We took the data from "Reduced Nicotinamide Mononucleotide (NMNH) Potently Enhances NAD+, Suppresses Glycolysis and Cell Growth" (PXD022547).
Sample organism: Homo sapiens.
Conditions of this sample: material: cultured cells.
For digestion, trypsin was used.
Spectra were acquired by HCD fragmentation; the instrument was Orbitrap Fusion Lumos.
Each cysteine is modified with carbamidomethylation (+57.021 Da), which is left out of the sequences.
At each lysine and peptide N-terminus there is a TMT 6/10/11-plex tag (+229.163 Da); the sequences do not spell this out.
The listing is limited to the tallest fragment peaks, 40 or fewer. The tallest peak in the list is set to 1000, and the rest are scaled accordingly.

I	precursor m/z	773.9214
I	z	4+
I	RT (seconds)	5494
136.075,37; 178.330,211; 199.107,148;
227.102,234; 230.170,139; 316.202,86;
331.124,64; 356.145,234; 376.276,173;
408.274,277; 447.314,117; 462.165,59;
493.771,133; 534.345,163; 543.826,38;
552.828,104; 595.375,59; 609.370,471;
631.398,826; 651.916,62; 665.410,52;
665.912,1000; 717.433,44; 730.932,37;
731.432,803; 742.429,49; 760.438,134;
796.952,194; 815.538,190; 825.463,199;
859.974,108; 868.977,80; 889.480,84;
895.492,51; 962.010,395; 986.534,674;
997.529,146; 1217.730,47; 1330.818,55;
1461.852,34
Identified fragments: y1 +K (376.276), y2 +A (447.314), y3 +S (534.345), y4 +P (631.398), y4^2+ (316.202), y5 +E (760.438), y6 +E (889.480), y7 +P (986.534), y7^2+ (493.771), b3 +IKN(deam) (815.538), b3^2+ (408.274), b6^2+ +GMT (552.828), b7 +L (1217.730), b7^2+ (609.370), b8 +L (1330.818), b8^2+ (665.912), b9 +M (1461.852), b9^2+ (731.432), b10^2+ +M (796.952), b11^2+ +G (825.463), b12^2+ +S (868.977), b14^2+ +AD (962.010), b15^2+ +A (997.529), y5-H2O (742.429), b6-H2O^2+ (543.826), b12-H2O^2+ (859.974), b13-H2O^2+ (895.492), PE-CO internal (199.107), PE internal (227.102), GSAD internal (331.124), PEE internal (356.145), cleaved tag (230.170)
ID: IKN(deam)GMTLLMMGSADALPEEPSAK 98%
PTMs: deamidation on N3
Formula: C126[13C]12H233N28[15N]3O41S3
Cleavages seen: 17 of 22
Source protein: Ubiquitin carboxyl-terminal hydrolase 14 (USP14, P54578)
Stretches of unproven order: I1-N3, G4-T6, A13-D14